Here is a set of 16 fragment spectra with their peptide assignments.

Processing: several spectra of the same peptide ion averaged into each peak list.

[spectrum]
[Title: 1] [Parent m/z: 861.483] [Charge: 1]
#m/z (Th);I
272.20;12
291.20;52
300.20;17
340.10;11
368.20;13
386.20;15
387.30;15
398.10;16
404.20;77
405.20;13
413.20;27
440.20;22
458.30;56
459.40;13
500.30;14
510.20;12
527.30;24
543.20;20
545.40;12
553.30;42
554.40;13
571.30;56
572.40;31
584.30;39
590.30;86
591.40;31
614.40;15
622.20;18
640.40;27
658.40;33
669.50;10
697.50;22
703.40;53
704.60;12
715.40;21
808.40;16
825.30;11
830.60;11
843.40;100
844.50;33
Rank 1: SALWLSGK
Estimated confidence: secure
Could also be: -
Modifications: none
Residues whose order the peaks leave open: S1-A2
Ions assigned: 291.20 [y3] | 404.20 [y4] | 590.30 [y5] | 703.40 [y6] | 272.20 [b3] | 458.30 [b4] | 571.30 [b5] | 658.40 [b6] | 715.40 [b7] | 386.20 [y4-18] | 440.20 [b4-18] | 553.30 [b5-18] | 640.40 [b6-18] | 843.40 [precursor-18] | 405.20 [y4+i] | 459.40 [b4+i] | 554.40 [b5-18+i] | 591.40 [y5+i] | 704.60 [y6+i]

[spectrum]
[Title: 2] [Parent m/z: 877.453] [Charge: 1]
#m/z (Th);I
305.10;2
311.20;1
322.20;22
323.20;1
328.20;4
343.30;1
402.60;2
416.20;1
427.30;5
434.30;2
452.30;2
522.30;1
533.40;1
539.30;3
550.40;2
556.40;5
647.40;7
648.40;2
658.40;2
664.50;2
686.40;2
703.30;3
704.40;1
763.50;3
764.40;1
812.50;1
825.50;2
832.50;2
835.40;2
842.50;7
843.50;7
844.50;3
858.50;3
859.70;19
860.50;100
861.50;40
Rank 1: NVNVEFR
Estimated confidence: secure
Could also be: -
Modifications: none
Residues whose order the peaks leave open: V2-V4, F6-R7
Ions assigned: 322.20 [y2] | 763.50 [y6] | 427.30 [b4] | 859.70 [precursor-18] | 860.50 [precursor-17] | 764.40 [y6+i]

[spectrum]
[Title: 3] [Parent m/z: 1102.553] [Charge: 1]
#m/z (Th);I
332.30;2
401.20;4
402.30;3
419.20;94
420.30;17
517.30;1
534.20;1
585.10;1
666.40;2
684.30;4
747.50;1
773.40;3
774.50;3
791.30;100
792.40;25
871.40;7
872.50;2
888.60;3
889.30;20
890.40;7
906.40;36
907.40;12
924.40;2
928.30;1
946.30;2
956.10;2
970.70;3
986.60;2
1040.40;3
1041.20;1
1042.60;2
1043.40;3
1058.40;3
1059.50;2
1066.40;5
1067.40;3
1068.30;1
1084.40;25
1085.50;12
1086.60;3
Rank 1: VPDGTVDPFR
Estimated confidence: secure
Could also be: -
Modifications: none
Residues whose order the peaks leave open: V1-P2, G4-D7, P8-R10
Ions assigned: 419.20 [y3] | 791.30 [y7] | 906.40 [y8] | 889.30 [y8-17] | 1084.40 [precursor-18] | 420.30 [y3+i] | 792.40 [y7+i] | 890.40 [y8-17+i] | 907.40 [y8+i]

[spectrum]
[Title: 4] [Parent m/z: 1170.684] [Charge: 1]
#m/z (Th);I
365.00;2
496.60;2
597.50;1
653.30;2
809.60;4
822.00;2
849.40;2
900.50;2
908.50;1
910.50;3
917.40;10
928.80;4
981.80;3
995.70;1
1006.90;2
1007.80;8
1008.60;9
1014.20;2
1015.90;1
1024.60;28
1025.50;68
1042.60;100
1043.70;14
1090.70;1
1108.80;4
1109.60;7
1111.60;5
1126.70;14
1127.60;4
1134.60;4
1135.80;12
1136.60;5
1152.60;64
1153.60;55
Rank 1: RPEITLVTNK
Estimated confidence: secure
Could also be: -
Modifications: none
Residues whose order the peaks leave open: R1-P2, E3-T8
Ions assigned: 917.40 [y8] | 910.50 [b8] | 1024.60 [b9] | 1152.60 [precursor-18]

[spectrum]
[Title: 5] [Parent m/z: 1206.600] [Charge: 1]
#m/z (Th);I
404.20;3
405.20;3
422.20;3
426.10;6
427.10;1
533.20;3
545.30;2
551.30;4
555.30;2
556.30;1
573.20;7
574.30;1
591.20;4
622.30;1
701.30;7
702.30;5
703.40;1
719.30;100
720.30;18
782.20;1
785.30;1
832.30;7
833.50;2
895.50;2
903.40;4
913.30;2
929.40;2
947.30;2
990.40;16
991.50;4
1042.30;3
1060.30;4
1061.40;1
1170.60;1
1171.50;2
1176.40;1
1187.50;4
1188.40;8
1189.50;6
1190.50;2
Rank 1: SESAIPAEQFK
Estimated confidence: secure
Could also be: -
Modifications: none
Residues whose order the peaks leave open: S1-E2, A4-I5, P6-Q9, F10-K11
Ions assigned: 719.30 [y6] | 903.40 [y8] | 990.40 [y9] | 913.30 [b9] | 720.30 [y6+i] | 991.50 [y9+i]

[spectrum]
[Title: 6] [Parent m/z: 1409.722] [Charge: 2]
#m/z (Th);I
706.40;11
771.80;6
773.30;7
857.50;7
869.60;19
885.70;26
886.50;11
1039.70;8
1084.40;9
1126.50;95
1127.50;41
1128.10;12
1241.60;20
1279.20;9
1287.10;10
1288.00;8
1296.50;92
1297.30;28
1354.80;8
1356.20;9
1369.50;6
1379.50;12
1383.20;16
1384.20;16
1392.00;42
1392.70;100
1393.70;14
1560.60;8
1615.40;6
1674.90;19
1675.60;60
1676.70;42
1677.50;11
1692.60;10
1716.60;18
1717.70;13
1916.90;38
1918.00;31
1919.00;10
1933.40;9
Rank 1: QVPQAQHISLTNFLDSGLYTSLTER
Estimated confidence: probable
Could also be: -
Modifications: none
Residues whose order the peaks leave open: Q1-V2, P3-I8, S9-L10, T11-F13, G17-L18, T20-R25
Ions assigned: 706.40 [y6] | 869.60 [y7] | 1039.70 [y9] | 1126.50 [y10] | 1241.60 [y11] | 1354.80 [y12] | 1716.60 [y15] | 1916.90 [y17] | 1296.50 [y23^2] | 1692.60 [b15] | 1287.10 [y23-18^2] | 1674.90 [b15-18] | 1084.40 [b10-18 or y19^2] | 1127.50 [y10+i] | 1717.70 [y15+i] | 1918.00 [y17+i]

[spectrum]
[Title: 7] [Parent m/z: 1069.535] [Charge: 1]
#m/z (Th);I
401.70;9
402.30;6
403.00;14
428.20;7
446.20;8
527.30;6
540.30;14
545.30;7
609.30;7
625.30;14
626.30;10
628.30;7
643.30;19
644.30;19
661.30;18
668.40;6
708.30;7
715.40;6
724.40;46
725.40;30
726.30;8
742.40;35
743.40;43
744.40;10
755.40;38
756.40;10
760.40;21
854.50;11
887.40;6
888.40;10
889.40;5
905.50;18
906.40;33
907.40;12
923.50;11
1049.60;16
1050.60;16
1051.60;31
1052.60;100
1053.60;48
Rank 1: NTVSQMVYK
Estimated confidence: secure
Could also be: -
Modifications: none
Residues whose order the peaks leave open: N1-T2
Ions assigned: 540.30 [y4] | 668.40 [y5] | 755.40 [y6] | 854.50 [y7] | 661.30 [b6] | 760.40 [b7] | 923.50 [b8] | 643.30 [b6-18] | 742.40 [b7-18] | 743.40 [b7-17] | 905.50 [b8-18] | 906.40 [b8-17] | 1051.60 [precursor-18] | 744.40 [b7-17+i] | 756.40 [y6+i] | 907.40 [b8-17+i]

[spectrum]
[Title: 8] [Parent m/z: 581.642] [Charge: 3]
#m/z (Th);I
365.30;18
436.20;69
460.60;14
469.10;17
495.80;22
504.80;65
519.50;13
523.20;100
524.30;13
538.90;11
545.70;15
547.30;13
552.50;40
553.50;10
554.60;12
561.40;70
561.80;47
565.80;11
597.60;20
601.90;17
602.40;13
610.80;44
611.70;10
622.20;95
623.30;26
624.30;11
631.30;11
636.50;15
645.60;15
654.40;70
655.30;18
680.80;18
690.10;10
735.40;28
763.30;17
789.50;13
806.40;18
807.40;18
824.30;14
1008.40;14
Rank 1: THAGTENLLALVSAM(ox)AK
Estimated confidence: secure
Could also be: -
Modifications: oxidation on M15
Residues whose order the peaks leave open: T1-L8, A16-K17
Ions assigned: 365.30 [y3] | 436.20 [y4] | 523.20 [y5] | 622.20 [y6] | 735.40 [y7] | 806.40 [y8] | 824.30 [b8] | 469.10 [b9^2] | 1008.40 [b10] | 504.80 [b10^2] | 561.40 [b11^2] | 610.80 [b12^2] | 654.40 [b13^2] | 690.10 [b14^2] | 763.30 [b15^2] | 495.80 [b10-18^2] | 552.50 [b11-18^2] | 601.90 [b12-18^2] | 524.30 [y5+i] | 623.30 [y6+i]

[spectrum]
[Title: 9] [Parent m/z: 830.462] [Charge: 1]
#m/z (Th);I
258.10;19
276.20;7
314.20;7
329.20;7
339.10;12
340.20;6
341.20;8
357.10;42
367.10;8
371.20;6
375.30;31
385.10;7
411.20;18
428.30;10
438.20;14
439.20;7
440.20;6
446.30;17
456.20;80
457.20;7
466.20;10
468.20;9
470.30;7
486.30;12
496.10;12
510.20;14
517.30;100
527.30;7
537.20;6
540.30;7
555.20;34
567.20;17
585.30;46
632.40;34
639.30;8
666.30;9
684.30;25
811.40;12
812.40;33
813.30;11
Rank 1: VVDAAVEK
Estimated confidence: secure
Could also be: -
Modifications: none
Residues whose order the peaks leave open: none
Ions assigned: 375.30 [y3] | 446.30 [y4] | 517.30 [y5] | 632.40 [y6] | 456.20 [b5] | 555.20 [b6] | 684.30 [b7] | 258.10 [y2-18] | 367.10 [b4-18] | 438.20 [b5-18] | 666.30 [b7-18] | 357.10 [a4] | 428.30 [a5 or y4-18] | 812.40 [precursor-18] | 457.20 [b5+i]

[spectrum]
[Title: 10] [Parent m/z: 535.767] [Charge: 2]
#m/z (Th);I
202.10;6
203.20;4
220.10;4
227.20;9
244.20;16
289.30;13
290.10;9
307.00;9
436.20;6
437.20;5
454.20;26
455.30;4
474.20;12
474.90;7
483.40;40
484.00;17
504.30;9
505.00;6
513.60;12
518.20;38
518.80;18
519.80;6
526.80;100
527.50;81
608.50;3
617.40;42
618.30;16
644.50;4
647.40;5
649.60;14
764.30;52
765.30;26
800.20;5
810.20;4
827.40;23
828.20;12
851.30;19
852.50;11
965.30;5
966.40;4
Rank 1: SRPYLFSNS
Estimated confidence: secure
Could also be: -
Modifications: none
Residues whose order the peaks leave open: S1-R2, P3-Y4, N8-S9
Ions assigned: 220.10 [y2] | 307.00 [y3] | 454.20 [y4] | 827.40 [y7] | 244.20 [b2] | 504.30 [b4] | 617.40 [b5] | 764.30 [b6] | 851.30 [b7] | 202.10 [y2-18] | 436.20 [y4-18] | 227.20 [b2-17] | 483.40 [b8^2 or y8-18^2] | 526.80 [precursor-18^2] | 455.30 [y4+i] | 618.30 [b5+i] | 765.30 [b6+i]

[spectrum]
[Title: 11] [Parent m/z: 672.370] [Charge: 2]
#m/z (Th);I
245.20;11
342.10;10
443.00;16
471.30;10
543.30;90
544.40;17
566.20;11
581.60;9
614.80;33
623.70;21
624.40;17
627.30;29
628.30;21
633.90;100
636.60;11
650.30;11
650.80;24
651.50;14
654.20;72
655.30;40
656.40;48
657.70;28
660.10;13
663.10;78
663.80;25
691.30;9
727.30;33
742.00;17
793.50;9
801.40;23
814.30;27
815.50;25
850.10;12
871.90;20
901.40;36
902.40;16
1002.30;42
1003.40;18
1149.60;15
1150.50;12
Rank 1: PPFTSSALPGITR
Estimated confidence: secure
Could also be: -
Modifications: none
Residues whose order the peaks leave open: P9-R13
Ions assigned: 543.30 [y5] | 656.40 [y6] | 727.30 [y7] | 814.30 [y8] | 901.40 [y9] | 1002.30 [y10] | 1149.60 [y11] | 623.70 [y12^2] | 342.10 [b3] | 443.00 [b4] | 801.40 [b8] | 663.10 [precursor-18^2] | 544.40 [y5+i] | 902.40 [y9+i] | 1003.40 [y10+i] | 1150.50 [y11+i]

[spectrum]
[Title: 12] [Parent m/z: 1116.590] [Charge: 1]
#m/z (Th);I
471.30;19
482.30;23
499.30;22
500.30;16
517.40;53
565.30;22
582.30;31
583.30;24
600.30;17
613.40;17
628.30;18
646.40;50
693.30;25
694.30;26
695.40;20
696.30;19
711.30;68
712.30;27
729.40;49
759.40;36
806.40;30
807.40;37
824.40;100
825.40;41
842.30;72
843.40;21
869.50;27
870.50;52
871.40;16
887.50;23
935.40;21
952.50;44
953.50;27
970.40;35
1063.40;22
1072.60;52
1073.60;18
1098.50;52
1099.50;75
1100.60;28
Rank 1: TQQIEELQK
Estimated confidence: secure
Could also be: -
Modifications: none
Residues whose order the peaks leave open: T1-Q2
Ions assigned: 517.40 [y4] | 646.40 [y5] | 759.40 [y6] | 887.50 [y7] | 471.30 [b4] | 600.30 [b5] | 729.40 [b6] | 842.30 [b7] | 970.40 [b8] | 499.30 [y4-18] | 628.30 [y5-18] | 869.50 [y7-18] | 870.50 [y7-17] | 582.30 [b5-18] | 711.30 [b6-18] | 824.40 [b7-18] | 952.50 [b8-18] | 1098.50 [precursor-18] | 712.30 [b6-18+i] | 825.40 [b7-18+i] | 843.40 [b7+i] | 871.40 [y7-17+i] | 953.50 [b8-18+i]

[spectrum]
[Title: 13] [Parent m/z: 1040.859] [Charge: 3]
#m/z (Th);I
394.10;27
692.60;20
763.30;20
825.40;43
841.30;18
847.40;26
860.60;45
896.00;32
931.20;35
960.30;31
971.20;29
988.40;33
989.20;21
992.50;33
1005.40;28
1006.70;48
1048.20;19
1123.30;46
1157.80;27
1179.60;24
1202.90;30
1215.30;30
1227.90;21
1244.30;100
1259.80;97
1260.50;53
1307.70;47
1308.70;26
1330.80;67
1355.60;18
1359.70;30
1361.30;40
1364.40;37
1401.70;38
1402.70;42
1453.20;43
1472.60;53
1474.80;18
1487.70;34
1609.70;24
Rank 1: TYEIKPDEQFLFHAAAGGVGLIAC(cam)QWAK
Estimated confidence: secure
Could also be: -
Modifications: carbamidomethylation on C24
Residues whose order the peaks leave open: T1-E3, K5-D7, E8-F12, V19-L21, C24-A27
Ions assigned: 763.30 [y6] | 1202.90 [y11] | 1259.80 [y12] | 1330.80 [y13] | 1401.70 [y14] | 1472.60 [y15] | 1609.70 [y16] | 1307.70 [y24^2] | 1364.40 [y25^2] | 394.10 [b3] | 847.40 [b7] | 825.40 [b13^2] | 860.60 [b14^2] | 896.00 [b15^2] | 960.30 [b17^2] | 988.40 [b18^2] | 1123.30 [b21^2] | 1179.60 [b22^2] | 1215.30 [b23^2] | 1487.70 [b27^2] | 992.50 [b27^3] | 1355.60 [y25-18^2 or y25-17^2] | 1402.70 [y14+i]

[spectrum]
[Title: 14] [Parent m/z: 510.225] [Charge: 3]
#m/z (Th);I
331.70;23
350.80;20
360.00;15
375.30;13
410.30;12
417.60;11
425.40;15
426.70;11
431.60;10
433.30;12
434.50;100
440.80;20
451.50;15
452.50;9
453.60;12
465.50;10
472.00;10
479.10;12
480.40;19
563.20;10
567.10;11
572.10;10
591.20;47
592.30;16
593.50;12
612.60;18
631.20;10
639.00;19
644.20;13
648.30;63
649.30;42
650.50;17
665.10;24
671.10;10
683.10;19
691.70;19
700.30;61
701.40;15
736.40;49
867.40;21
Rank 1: SM(ox)QEVAMSSQEASK
Estimated confidence: probable
Could also be: -
Modifications: oxidation on M2
Residues whose order the peaks leave open: S1-V5, S9-S13
Ions assigned: 649.30 [y6] | 736.40 [y7] | 867.40 [y8] | 434.50 [y8^2] | 591.20 [b5] | 440.80 [b8^2] | 691.70 [b13^2] | 648.30 [b12^2 or y12^2] | 592.30 [b5+i]

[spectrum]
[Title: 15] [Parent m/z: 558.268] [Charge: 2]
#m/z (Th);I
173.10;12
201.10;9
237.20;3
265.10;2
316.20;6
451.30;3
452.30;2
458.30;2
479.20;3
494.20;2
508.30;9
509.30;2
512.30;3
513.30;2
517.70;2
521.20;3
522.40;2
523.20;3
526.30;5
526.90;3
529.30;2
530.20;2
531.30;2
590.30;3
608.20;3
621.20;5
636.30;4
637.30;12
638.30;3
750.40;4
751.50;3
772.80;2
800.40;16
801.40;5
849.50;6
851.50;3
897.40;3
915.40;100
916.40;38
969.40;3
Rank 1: TVDYETLM(ox)K
Estimated confidence: secure
Could also be: -
Modifications: oxidation on M8
Residues whose order the peaks leave open: T1-V2, T6-M8
Ions assigned: 508.30 [y4] | 637.30 [y5] | 800.40 [y6] | 915.40 [y7] | 458.30 [y7^2] | 201.10 [b2] | 316.20 [b3] | 479.20 [b4] | 608.20 [b5] | 969.40 [b8] | 897.40 [y7-18] | 590.30 [b5-18] | 173.10 [a2] | 451.30 [a4] | 509.30 [y4+i] | 638.30 [y5+i] | 801.40 [y6+i] | 916.40 [y7+i]

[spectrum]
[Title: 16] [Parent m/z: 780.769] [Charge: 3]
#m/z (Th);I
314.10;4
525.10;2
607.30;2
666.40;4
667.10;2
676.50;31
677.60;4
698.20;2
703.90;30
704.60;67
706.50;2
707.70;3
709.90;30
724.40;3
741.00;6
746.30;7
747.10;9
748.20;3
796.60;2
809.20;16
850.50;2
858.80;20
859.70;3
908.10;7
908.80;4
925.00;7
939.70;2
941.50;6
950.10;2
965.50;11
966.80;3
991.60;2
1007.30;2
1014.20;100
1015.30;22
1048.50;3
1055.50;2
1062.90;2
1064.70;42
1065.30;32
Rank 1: VLTPDVVGIDALVHDHQTVLAK
Estimated confidence: probable
Could also be: -
Modifications: none
Residues whose order the peaks leave open: V1-L2, G8-D10, A11-V13, H14-D15, H16-K22
Ions assigned: 796.60 [y7] | 1048.50 [y9] | 666.40 [y12^2] | 809.20 [y15^2] | 858.80 [y16^2] | 908.10 [y17^2] | 965.50 [y18^2] | 1014.20 [y19^2] | 676.50 [y19^3] | 1064.70 [y20^2] | 724.40 [b7] | 607.30 [b6-18] | 991.60 [b10-18]

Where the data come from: The material is from Escherichia coli. Tandem mass spectra were obtained by CID. MS2 resolution: low (0.5 m/z tolerance).